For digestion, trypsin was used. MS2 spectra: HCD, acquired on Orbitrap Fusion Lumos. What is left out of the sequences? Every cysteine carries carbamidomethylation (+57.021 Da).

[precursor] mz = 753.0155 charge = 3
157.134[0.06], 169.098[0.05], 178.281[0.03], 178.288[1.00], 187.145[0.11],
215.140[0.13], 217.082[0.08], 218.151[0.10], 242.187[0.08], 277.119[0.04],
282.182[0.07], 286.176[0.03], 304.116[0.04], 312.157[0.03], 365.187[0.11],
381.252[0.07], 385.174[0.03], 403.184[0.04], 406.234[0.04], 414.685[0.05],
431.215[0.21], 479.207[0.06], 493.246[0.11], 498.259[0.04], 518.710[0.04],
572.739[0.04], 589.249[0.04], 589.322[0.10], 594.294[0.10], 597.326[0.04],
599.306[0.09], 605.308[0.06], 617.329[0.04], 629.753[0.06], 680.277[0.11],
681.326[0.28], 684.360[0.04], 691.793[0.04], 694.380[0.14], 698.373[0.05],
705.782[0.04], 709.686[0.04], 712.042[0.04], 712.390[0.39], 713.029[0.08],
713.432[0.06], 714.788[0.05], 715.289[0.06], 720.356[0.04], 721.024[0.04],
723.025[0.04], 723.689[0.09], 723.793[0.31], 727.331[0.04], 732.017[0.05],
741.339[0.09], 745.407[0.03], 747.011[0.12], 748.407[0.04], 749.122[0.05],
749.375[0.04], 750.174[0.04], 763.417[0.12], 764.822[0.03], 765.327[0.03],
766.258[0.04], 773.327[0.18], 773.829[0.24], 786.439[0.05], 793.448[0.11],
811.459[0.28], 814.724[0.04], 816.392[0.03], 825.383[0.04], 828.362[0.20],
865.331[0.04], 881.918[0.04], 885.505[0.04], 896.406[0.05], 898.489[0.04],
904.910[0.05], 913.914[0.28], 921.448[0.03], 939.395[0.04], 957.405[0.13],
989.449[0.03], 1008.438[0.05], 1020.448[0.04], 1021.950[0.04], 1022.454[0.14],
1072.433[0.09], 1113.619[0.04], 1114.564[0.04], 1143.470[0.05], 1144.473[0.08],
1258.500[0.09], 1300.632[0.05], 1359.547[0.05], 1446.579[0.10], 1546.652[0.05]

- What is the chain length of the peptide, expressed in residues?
  21 residues in total.

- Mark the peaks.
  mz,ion
218.151,y2
365.187,y3
493.246,y4
594.294,y5
681.326,y6
828.362,y7
414.685,y7++
957.405,y8
479.207,y8++
1072.433,y9
1143.470,y10
1258.500,y11
629.753,y11++
1359.547,y12
680.277,y12++
1446.579,y13
723.793,y13++
773.327,y14++
913.914,y17++
1021.950,y19++
215.140,b2
431.215,b4
599.306,b6
712.390,b7
811.459,b8
898.489,b9
1114.564,b11
1300.632,b13
617.329,y6-CH4SO
939.395,y8-H2O
1008.438,y9-CH4SO
691.793,y13-CH4SO++
714.788,y13-H2O++
881.918,y17-CH4SO++
904.910,y17-H2O++
312.157,b3-H2O
694.380,b7-H2O
793.448,b8-H2O
187.145,a2
747.011,precursor-H2O+++
169.098,internal PA
217.082,internal TD
282.182,internal PAI
304.116,internal STD
381.252,internal PAIV
385.174,internal DTPA
403.184,internal VSTD
715.289,y13-H2O++ isotope
773.829,y14++ isotope

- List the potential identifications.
  LTDTPAIVSTDADEM(+15.99)STQM(+15.99)AK
Certainty: high, 99%